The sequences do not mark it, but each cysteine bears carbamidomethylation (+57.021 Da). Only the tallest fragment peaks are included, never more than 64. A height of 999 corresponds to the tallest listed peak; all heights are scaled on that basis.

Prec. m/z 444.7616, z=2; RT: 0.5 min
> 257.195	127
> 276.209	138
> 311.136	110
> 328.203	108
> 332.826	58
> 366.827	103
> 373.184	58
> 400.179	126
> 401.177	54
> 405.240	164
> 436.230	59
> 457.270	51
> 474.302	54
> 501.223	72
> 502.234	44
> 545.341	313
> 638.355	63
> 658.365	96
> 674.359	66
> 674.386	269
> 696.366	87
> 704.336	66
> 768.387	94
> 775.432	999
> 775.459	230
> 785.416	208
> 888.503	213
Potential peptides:
- LTEAQAKK (prob. 99%)
PTMs: none | Formula: C38H69N11O13 | Precursor mass error: +1.1 ppm | Backbone bonds with an ion: 4 of 7 | From protein: Nucleoside diphosphate kinase (ndk, B8GW43) | Organism: Caulobacter vibrioides | Residues whose order the peaks leave open: Q5-K8
Fragment matches:
474.302  y4
545.341  y5 +A
674.386  y6 +E
775.432  y7 +T
257.195  y2-H2O
457.270  y4-NH3

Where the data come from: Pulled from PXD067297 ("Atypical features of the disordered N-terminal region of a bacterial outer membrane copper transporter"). Organism: Caulobacter vibrioides NA1000. The sample: strain: NA1000; medium: PYE. Peptides were produced with trypsin as the protease. Run on timsTOF Pro.